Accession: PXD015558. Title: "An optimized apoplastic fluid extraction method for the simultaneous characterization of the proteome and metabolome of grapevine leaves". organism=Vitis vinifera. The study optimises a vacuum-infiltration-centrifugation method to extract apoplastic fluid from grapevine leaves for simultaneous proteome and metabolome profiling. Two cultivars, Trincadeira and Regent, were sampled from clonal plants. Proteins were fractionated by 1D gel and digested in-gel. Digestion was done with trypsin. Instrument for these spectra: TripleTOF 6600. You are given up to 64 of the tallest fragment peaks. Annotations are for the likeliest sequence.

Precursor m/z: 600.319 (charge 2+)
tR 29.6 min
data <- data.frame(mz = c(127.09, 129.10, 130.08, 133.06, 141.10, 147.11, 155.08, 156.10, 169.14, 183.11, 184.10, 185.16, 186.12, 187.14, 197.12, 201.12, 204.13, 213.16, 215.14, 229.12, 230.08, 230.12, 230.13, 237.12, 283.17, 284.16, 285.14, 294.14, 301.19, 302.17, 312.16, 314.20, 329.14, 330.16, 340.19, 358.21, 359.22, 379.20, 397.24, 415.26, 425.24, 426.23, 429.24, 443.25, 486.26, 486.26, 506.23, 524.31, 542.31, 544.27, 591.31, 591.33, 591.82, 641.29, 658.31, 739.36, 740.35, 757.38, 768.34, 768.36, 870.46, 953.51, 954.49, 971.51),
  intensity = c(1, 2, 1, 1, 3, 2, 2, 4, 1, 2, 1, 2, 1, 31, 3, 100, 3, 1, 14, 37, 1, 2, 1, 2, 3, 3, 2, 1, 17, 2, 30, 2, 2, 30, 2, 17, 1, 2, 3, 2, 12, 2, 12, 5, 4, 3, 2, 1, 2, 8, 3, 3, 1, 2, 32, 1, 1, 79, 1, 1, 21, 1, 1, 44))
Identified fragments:
y1: 147.11
y2: 204.13
y3: 301.19
y4: 358.21
y5: 429.24
y6: 544.27
y7: 658.31
y8: 757.38
y8^2: 379.20
y9: 870.46
y10: 971.51
y10^2: 486.26
b2: 229.12
b3: 330.16
b4: 443.25
b5: 542.31
y1-H2O: 129.10
y1-NH3: 130.08
y2-H2O: 186.12
y3-H2O: 283.17
y3-NH3: 284.16
y4-H2O: 340.19
y7-NH3: 641.29
y8-H2O: 739.36
y8-NH3: 740.35
y10-H2O: 953.51
y10-NH3: 954.49
b3-H2O: 312.16
b4-H2O: 425.24
b5-H2O: 524.31
a2: 201.12
a3: 302.17
a4: 415.26
precursor-H2O^2: 591.31
int(GP-CO): 127.09
int(GP): 155.08
int(IT-CO): 187.14
int(IT-H2O): 197.12
int(IT): 215.14
int(ND): 230.08
int(TIV): 314.20
int(VND): 329.14
b2+i: 230.12
b2+i: 230.13
y4+i: 359.22
Match: DITIVNDAGPGK
Est. probability: 0.99
Mods: none; Elemental formula: C51H86N14O19; Calculated mass: 1198.6194 Da; Explained intensity: 93%; Protein match: Pectinesterase (PME35_1, A0A438HDN6); Residues: 314-325; Organism: Vitis vinifera; Observed mass: 1198.623 Da